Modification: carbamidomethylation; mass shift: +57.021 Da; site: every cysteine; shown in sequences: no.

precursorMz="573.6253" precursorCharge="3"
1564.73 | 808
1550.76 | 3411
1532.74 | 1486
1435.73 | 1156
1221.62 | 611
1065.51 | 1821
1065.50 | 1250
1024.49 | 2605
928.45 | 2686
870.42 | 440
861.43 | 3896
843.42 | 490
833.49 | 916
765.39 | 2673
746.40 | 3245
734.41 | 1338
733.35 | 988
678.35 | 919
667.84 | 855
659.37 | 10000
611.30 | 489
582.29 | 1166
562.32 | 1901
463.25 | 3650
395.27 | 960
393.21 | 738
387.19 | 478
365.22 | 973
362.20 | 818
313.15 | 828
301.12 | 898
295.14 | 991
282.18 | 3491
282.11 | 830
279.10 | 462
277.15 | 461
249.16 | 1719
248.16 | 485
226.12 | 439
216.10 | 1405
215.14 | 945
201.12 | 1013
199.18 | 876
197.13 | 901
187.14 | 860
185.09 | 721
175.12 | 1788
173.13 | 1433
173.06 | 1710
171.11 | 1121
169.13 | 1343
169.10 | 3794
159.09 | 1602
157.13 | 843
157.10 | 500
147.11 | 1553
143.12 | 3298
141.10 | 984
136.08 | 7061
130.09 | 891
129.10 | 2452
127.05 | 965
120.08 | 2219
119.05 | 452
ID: GDQPAILYDSPVTNTK
Posterior probability: 99%
Alternative assignments: none
Formula: C75H119N19O27
Calculated mass: 1717.8523 Da
Mass error: +1.0 ppm
Share of listed intensity explained: 61%
Cleavages seen: 12 of 15
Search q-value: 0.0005
Protein: Uncharacterized protein (SMACR_06580, A0A8S8ZPQ5)
Residues: 77-92
Neutral mass: 1717.854 Da
Residues whose order the peaks leave open: G1-D2, P4-I6
Peak assignments: 129.10 y1-H2O, 130.09 y1-NH3, 136.08 immonium Y, 141.10 int PA-CO, 147.11 y1, 157.10 int SP-CO, 169.10 int PA, 169.13 int PV-CO, 173.06 b2, 173.13 int VT-CO, 185.09 int SP, 197.13 int PV, 201.12 int VT, 216.10 int TN, 226.12 int QP, 248.16 y2, 249.16 int LY-CO, 277.15 int LY, 279.10 int YD, 282.18 int PAI, 301.12 b3, 362.20 y3, 395.27 int PAIL, 463.25 y4, 562.32 y5, 582.29 b6, 659.37 y6, 678.35 b7-NH3, 746.40 y7, 843.42 y8-H2O, 861.43 y8, 1024.49 y9

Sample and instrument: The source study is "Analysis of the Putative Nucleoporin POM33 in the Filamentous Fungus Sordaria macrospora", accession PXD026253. Sample origin: Sordaria macrospora. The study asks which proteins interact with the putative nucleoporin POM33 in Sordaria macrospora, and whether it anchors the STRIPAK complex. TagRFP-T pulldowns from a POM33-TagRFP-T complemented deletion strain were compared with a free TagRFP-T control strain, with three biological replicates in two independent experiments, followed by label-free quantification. Sample details: material: mycelium; medium: biomalt maize medium (BMM), liquid; time: 3 days growth; extract: anti-TagRFP-T pulldown, in-gel tryptic digest. The protease here was trypsin. Recorded on Q Exactive HF. These are deconvoluted peaks, so an ion of higher charge, the precursor included, can appear at its 1+ m/z.